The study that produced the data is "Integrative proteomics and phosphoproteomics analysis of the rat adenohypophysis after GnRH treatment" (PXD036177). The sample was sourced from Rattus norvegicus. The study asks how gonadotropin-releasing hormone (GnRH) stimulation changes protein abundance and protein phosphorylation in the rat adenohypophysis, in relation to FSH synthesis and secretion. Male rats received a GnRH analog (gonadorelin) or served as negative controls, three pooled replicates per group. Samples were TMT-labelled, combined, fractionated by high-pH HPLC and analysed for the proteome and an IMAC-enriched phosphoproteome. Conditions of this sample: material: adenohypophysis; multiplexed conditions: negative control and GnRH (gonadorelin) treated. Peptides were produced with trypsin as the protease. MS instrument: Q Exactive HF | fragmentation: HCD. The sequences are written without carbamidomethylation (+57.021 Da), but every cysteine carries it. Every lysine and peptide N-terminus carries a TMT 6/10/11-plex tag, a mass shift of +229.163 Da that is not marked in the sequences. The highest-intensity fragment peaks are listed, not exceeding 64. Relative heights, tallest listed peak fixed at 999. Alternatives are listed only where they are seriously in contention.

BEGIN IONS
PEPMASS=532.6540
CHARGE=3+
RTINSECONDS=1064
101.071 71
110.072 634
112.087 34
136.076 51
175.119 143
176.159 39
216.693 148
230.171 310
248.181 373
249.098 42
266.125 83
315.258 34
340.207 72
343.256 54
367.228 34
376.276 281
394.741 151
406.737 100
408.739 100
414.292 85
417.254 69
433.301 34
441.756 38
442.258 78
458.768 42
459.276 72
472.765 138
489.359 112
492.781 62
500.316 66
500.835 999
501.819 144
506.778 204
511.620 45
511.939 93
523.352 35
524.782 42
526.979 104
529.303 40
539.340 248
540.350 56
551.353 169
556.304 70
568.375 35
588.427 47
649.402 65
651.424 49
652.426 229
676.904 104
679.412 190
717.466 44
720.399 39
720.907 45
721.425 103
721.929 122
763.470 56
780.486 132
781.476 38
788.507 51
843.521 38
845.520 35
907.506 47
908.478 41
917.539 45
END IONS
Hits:
1. LAHQHQLYK, probability 99%
Modified residues: only the fixed ones
Precursor mass error: +3.3 ppm
Cleavages seen: 8 of 8
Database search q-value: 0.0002
Precursor neutral mass: 1594.940 Da
Stretches of unproven order: none
Fragment matches:
imm(H) 110.072
tag ion 230.171
y1 376.276
y2 539.340
y3 652.426
b4 679.412
b3 551.353
b6 2+ 472.765
y4 780.486
prec-NH3 3+ 526.979
b5 2+ 408.739
b2 414.292
y5 2+ 459.276
b4 2+ 340.207
imm(Q) 101.071
y4-NH3 763.470
b1 343.256
imm(Y) 136.076
y5 917.539
b7 2+ 529.303
a3 523.352
a1 315.258